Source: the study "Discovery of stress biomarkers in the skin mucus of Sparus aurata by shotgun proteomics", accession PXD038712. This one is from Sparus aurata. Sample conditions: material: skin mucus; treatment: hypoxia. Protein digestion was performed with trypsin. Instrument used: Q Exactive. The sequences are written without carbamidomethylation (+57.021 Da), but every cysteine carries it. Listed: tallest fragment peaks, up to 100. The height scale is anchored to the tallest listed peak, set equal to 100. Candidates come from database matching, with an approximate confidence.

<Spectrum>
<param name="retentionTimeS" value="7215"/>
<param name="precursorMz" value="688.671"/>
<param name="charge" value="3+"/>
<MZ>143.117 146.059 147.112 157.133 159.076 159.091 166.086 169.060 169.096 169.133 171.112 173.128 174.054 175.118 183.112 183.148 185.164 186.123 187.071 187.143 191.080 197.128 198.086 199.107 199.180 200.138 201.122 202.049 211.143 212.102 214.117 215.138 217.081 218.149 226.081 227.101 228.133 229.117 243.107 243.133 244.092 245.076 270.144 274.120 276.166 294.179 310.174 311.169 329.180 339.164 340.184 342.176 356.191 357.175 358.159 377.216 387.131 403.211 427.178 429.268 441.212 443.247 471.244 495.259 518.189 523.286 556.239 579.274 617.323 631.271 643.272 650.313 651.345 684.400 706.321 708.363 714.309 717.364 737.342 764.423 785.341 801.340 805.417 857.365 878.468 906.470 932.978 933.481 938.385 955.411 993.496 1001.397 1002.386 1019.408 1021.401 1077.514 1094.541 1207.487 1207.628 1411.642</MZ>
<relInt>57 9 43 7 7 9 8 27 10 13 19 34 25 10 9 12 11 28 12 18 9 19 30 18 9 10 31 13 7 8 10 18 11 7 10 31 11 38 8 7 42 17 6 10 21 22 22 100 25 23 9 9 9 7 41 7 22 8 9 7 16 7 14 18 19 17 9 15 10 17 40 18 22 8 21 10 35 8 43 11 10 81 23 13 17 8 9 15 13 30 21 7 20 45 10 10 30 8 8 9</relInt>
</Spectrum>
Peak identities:
147.112 y1
358.159 b3
229.117 b2
201.122 a2
1094.541 y9
387.131 internal CPE
310.174 y2
651.345 y5
993.496 y8
518.189 internal DEIC
523.286 y4
878.468 y7
631.271 b5
471.244 b4
857.365 b7
764.423 y6
708.363 y12-H2O^2+
1077.514 y9-NH3
356.191 internal NLQ
340.184 internal PEI
342.176 internal QNV
1207.628 y10
717.364 y12^2+
443.247 a4
Proposed peptide: IDEICPEITDNLQNVYK
Confidence in the match: secure, 99%
Could also be: none
Molecular formula: C89H142N22O32S
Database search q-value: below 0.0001
Measured neutral mass: 2062.991 Da
Order not fixed by the main ion series: I1-D2, P6-E7, N14-V15